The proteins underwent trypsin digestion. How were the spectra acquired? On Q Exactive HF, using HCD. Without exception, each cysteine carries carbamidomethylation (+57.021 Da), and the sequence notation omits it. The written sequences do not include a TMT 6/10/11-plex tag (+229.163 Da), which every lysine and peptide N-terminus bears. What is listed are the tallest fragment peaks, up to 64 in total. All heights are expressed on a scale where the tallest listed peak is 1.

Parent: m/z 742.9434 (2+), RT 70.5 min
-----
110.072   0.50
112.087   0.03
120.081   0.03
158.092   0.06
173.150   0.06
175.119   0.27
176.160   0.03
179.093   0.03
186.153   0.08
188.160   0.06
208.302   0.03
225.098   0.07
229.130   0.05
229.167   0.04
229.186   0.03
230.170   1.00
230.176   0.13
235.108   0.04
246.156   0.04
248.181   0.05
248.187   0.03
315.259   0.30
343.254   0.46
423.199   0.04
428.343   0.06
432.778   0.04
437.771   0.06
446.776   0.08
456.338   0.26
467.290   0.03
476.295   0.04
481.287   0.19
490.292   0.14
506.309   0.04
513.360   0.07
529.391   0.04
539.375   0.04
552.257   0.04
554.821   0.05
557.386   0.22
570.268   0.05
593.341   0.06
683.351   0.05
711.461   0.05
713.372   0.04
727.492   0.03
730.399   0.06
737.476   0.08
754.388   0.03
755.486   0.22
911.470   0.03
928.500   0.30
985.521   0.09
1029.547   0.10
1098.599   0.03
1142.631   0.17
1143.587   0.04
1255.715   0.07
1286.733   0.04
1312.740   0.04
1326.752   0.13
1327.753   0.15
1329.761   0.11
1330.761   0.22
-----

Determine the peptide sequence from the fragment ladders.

Precursor m/z 742.9434, charge 2+, neutral mass 1483.872 Da.

y-ion ladder, read starting at the C-terminus, from H2O plus a proton (19.018):
y1 175.119: +156.101 = R
y2 246.156: +71.037 = A
y4 506.309: +260.153 = a mass that would fit F + L/I
y5 593.341: +87.032 = S
y6 730.399: +137.058 = H
y8 928.500: +198.101 = a mass that would fit P + T
y9 1029.547: +101.047 = T
y10 1142.631: +113.084 = L/I
Gap from the last y ion to MH+: 342.25 = L/I with the terminal +229.16

For the b series, read from the N-terminus and start from a proton (1.007):
b1 343.254: +342.247 = L/I with the terminal +229.16
b2 456.338: +113.084 = L/I
b3 557.386: +101.048 = T
b5 755.486: +198.100 = a mass that would fit P + T

What the steps support is LLT{198.100}HS{260.153}AR; they leave the rest open. I and L are not distinguished.

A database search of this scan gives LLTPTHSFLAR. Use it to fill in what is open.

PT accounts for the 198.100 gap (calc. 198.100).
FL accounts for the 260.153 gap (calc. 260.152).
Calculated mass 1483.871 Da; observed 1483.872 Da.

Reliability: very high
Peak annotations:
H immonium 110.072
R-NH3 immonium 112.087
F immonium 120.081
y1-NH3 158.092
y1 175.119
HS internal 225.098
y2-NH3 229.130
tag ion 230.170
SF internal 235.108
y2 246.156
a1 315.259
b1 343.254
PTHS internal 423.199
a2 428.343
b6-H2O++ 437.771
b6++ 446.776
b2 456.338
b7-H2O++ 481.287
b7++ 490.292
y4 506.309
a3 529.391
b3-H2O 539.375
b8-H2O++ 554.821
b3 557.386
PTHSF internal 570.268
y5 593.341
PTHSFL internal 683.351
y6-NH3 713.372
a5 727.492
y6 730.399
b5-H2O 737.476
b5 755.486
y8-NH3 911.470
y8 928.500
y9 1029.547
y10 1142.631